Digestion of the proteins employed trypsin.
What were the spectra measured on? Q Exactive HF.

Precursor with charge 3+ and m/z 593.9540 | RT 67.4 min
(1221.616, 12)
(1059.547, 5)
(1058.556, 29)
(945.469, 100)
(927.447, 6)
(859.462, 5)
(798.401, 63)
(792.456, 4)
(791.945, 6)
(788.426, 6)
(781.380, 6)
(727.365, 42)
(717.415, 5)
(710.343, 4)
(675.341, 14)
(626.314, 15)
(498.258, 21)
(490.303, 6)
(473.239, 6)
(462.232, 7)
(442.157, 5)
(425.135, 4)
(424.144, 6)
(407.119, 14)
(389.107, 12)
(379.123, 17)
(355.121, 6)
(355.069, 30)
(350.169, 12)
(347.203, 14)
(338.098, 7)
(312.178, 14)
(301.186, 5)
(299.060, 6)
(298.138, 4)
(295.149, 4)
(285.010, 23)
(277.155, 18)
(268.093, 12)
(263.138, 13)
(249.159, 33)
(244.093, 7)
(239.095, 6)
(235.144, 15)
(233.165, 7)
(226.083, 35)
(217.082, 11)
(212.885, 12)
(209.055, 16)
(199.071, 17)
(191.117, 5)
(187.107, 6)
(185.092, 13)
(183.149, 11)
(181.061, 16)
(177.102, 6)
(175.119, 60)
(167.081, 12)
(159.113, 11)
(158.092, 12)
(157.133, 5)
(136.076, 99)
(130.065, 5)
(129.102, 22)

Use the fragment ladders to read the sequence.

Taking the precursor at m/z 593.9540 with its charge of 3+, we get a neutral mass of 1778.840 Da.

y ions in order from the C-terminus, measured from water plus a proton (19.018):
y1 175.119: +156.101 = R
y2 312.178: +137.059 = H
y3 498.258: +186.080 = W
y4 626.314: +128.056 = Q
y5 727.365: +101.051 = T
y6 798.401: +71.036 = A
y7 945.469: +147.068 = F
y8 1058.556: +113.087 = L/I
y9 1221.616: +163.060 = Y
Delta mass, final y ion to intact peptide (MH+): 558.23 = a gap, not read here

Putting the steps together: (558.23 Da)YLFATQWHR. This is not a full sequence. L stands for leucine or isoleucine, which have the same mass.

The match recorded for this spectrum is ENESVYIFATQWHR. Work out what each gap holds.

Gap 558.23 -> ENESV (558.229)
Peptide mass: 1778.838 Da (calculated).

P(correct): 99%
Annotation: {"y7": 945.469, "imm. Y": 136.076, "y6": 798.401, "y1": 175.119, "y5": 727.365, "b2-H2O": 226.083, "internal YI-CO": 249.159, "y8": 1058.556, "y3": 498.258, "internal YI": 277.155, "internal ES-H2O": 199.071, "y4": 626.314, "internal VY-CO": 235.144, "y2": 312.178, "internal VY": 263.138, "y9": 1221.616, "y1-NH3": 158.092, "internal SVY": 350.169, "internal SV-CO": 159.113, "internal ES": 217.082, "b2": 244.093, "y7^2": 473.239, "y6-NH3": 781.380, "internal SV": 187.107, "b4-H2O": 442.157, "y5-NH3": 710.343, "y2-NH3": 295.149}